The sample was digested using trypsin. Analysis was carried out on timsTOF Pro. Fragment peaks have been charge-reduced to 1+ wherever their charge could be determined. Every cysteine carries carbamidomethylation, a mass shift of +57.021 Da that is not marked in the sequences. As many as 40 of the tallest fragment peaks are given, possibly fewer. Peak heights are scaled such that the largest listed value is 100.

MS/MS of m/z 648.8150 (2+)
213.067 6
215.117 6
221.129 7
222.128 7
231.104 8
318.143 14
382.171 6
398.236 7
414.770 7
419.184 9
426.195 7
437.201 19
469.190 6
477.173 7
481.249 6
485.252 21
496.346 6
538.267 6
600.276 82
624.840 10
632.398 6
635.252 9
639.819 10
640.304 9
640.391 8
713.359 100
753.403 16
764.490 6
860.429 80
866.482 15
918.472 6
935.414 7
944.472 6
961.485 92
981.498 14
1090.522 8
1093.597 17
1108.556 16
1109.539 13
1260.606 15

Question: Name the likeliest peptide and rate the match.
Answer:
  STFTFLDYFR [0.99]

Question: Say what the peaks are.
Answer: 318.143 b3-H2O; 437.201 b4; 481.249 y7++; 485.252 y3; 600.276 y4; 639.819 parent-H2O++; 640.304 parent-NH3++; 713.359 y5; 860.429 y6; 961.485 y7; 1090.522 y8-H2O; 1108.556 y8

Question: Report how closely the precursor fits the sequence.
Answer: From the calculated m/z, 648.8166, an error of -2.5 ppm follows.